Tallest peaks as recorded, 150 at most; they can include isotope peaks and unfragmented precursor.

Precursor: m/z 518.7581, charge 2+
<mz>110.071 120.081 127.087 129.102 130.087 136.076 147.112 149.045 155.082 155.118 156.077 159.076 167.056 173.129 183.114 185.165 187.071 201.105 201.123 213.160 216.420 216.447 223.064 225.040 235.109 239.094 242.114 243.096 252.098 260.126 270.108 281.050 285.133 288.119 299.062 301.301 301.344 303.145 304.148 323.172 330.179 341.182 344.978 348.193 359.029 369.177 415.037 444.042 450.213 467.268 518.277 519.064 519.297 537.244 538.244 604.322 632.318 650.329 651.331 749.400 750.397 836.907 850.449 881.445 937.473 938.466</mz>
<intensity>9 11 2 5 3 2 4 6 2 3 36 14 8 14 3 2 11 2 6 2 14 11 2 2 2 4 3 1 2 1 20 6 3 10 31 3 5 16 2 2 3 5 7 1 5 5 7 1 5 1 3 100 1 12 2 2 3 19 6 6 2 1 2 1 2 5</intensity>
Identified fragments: 156.077 [y1] | 303.145 [y2] | 450.213 [y3] | 537.244 [y4] | 650.329 [y5] | 749.400 [y6] | 850.449 [y7] | 187.071 [b2] | 288.119 [b3] | 881.445 [b8] | 285.133 [y2-H2O] | 632.318 [y5-H2O] | 270.108 [b3-H2O] | 369.177 [b4-H2O] | 159.076 [a2] | 260.126 [a3] | 173.129 [internal TV-CO] | 183.114 [internal TV-H2O] | 185.165 [internal VL-CO] | 201.123 [internal TV] | 213.160 [internal VL] | 235.109 [internal SF] | 330.179 [internal LSF-H2O] | 348.193 [internal LSF] | 110.071 [immonium H] | 120.081 [immonium F] | 304.148 [y2 13C] | 538.244 [y4 13C] | 651.331 [y5 13C] | 750.397 [y6 13C]
Match: DATVLSFFH - near certain
Molecular formula: C49H69N11O14
Theoretical neutral mass: 1035.5025 Da
Mass error: -0.9 ppm
Intensity explained: 47%
Bonds covered: 7 of 8
Protein: Leucine-rich PPR motif-containing protein, mitochondrial (Lrpprc, Q6PB66)
Protein positions: 782-790

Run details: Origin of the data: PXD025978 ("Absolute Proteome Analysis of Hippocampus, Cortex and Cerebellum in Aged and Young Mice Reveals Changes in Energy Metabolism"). The sample analysed here came from Mus musculus. Sample details: strain: C57BL/10J; extract: SDS lysate, MED FASP LysC and trypsin digest. Protease for the digest: trypsin. Tandem mass spectra were obtained on Q Exactive HF by means of HCD fragmentation.